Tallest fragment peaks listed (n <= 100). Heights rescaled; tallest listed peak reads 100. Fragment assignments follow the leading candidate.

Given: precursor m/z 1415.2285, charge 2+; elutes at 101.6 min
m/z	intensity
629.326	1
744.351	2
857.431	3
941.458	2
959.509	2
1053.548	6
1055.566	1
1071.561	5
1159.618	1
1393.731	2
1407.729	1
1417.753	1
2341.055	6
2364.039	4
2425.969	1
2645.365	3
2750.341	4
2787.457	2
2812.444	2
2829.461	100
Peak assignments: 629.326 [y7+] | 2645.365 [y25+] | 744.351 [b7+] | 857.431 [b8+] | 1071.561 [b10+] | 941.458 [b9-NH3+] | 1053.548 [b10-H2O+] | 2829.461 [prec+]
First choice: LATQSNEITIPVTFESRAQ[+0.9840]LGGPEAAK [0.30]; else LATQSNEITIPVTFESRAQLGGPEAAK selected as M+1 [0.15]; else LATQSNEITIPVTFESR[+0.9840]AQLGGPEAAK [0.10]; else other [0.45]
Measured neutral mass: 2828.442 Da

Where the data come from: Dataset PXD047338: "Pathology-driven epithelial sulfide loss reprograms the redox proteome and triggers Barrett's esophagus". Sampled organism(s): Homo sapiens. The sample: material: esophageal biopsy. Proteolytic enzyme: trypsin. Measurements were performed with timsTOF Pro 2 as the instrument.